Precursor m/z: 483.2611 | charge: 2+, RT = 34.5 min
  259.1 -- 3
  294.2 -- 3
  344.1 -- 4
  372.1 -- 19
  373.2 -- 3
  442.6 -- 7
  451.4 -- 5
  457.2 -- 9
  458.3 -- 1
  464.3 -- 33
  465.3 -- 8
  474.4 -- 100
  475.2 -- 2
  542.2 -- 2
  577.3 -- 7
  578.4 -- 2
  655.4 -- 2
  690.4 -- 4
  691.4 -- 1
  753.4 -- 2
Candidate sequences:
  QM[Oxidation]IIGIM[Oxidation]K, very strong, 99%
Modifications: oxidation on M2 and oxidation on M7
Formula: C41H76N10O12S2
Mass error: -0.9 ppm
Intensity explained: 85%
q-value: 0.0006
Precursor neutral mass: 964.508 Da
Order not fixed by the main ion series: Q1-M2, G5-I6, M7-K8
Peak annotations: 474.4 -> precursor-18^2 | 464.3 -> y4 | 372.1 -> b3-17 | 465.3 -> y4 13C | 577.3 -> y5 | 690.4 -> y6 | 294.2 -> y2 | 373.2 -> b3-17 13C | 259.1 -> b2-17 | 578.4 -> y5 13C | 691.4 -> y6 13C

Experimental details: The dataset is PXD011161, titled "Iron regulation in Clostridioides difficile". Biological source: Clostridioides difficile 050-P50-2011. The study examines how Clostridioides difficile adapts to iron limitation and what role the ferric uptake regulator Fur plays, using transcriptomics, proteomics and metabolomics. Wild type and a fur mutant were grown in minimal medium with low (0.2 µM) or high (15 µM) iron and harvested in exponential phase. Recorded for this sample: material: cells (cytoplasmic proteome); genotype: wild type; treatment: low iron; dose: 0.2 µM iron; time: exponential growth phase; medium: Clostridium difficile minimal medium (CDMM). The sample was digested using trypsin. Peptides were fragmented with CID and the spectra were recorded on LTQ Orbitrap Elite. Fragment m/z values are accurate only to about 0.5.